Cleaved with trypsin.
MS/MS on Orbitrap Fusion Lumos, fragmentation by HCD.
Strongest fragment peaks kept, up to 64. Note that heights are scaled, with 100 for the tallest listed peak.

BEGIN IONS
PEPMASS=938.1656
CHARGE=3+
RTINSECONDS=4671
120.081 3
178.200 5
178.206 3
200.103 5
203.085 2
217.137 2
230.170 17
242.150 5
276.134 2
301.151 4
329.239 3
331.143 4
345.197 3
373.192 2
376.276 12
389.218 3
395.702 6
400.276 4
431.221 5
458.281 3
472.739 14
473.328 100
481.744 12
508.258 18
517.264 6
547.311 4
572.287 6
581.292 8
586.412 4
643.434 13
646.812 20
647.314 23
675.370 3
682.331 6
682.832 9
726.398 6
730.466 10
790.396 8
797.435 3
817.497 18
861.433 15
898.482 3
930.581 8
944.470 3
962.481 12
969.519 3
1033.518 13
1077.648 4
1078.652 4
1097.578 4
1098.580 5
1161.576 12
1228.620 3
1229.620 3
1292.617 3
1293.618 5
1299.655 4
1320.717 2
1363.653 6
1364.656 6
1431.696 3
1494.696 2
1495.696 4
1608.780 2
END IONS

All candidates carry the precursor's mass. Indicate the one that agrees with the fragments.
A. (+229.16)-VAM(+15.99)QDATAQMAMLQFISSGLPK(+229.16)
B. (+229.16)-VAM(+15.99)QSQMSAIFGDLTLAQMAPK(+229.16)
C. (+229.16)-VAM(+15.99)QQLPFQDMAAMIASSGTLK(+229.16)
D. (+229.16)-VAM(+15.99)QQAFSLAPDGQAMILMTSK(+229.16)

Answer: A, (+229.16)-VAM(+15.99)QDATAQMAMLQFISSGLPK(+229.16).

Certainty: high, 99%
What each peak is:
mz,ion
473.328,y(2)
817.497,y(6)
230.170,intact tag
861.433,b(6)
1033.518,b(8)
643.434,y(4)
1161.576,b(9)
962.481,b(7)
376.276,y(1)
730.466,y(5)
930.581,y(7)
790.396,b(5)
1364.656,b(11) iso1
726.398,b(5)-CH4SO
1363.653,b(11)
1293.618,b(10) iso1
200.103,AQ internal
242.150,LQ internal
1098.580,b(9)-CH4SO iso1
547.311,b(3)
586.412,y(3)
1097.578,b(9)-CH4SO
1078.652,y(8) iso1
331.143,AQM internal
301.151,TAQ internal
1495.696,b(12) iso1
1299.655,b(11)-CH4SO
1077.648,y(8)
400.276,b(2)
969.519,b(8)-CH4SO
1292.617,b(10)
898.482,b(7)-CH4SO
944.470,b(7)-H2O
329.239,b(1)
675.370,b(4)
120.081,immonium F
389.218,LQF internal
1229.620,b(10)-CH4SO iso1
1228.620,b(10)-CH4SO
797.435,b(6)-CH4SO
1494.696,b(12)
276.134,QF internal
203.085,MA internal
373.192,MLQ internal